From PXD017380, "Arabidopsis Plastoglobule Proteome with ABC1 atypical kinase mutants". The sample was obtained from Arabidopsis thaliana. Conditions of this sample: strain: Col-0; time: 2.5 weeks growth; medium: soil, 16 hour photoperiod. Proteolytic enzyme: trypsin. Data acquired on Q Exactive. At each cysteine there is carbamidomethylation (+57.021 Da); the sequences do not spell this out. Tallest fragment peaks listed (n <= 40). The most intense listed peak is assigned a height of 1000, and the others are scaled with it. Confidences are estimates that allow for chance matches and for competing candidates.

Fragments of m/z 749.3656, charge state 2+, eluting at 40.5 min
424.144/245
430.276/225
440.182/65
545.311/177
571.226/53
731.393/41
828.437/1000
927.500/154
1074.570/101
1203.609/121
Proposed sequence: MYEFVPWN[Deamidated]GVVR
Estimated probability: 98%
Not ruled out: nothing close
Share of listed intensity explained: 89%
Bond coverage: 7 of 11
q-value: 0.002
Fragment matches:
828.437,y7
430.276,y4
545.311,y5
927.500,y8
1203.609,y10
1074.570,y9
440.182,internal YEF
571.226,b4
731.393,y6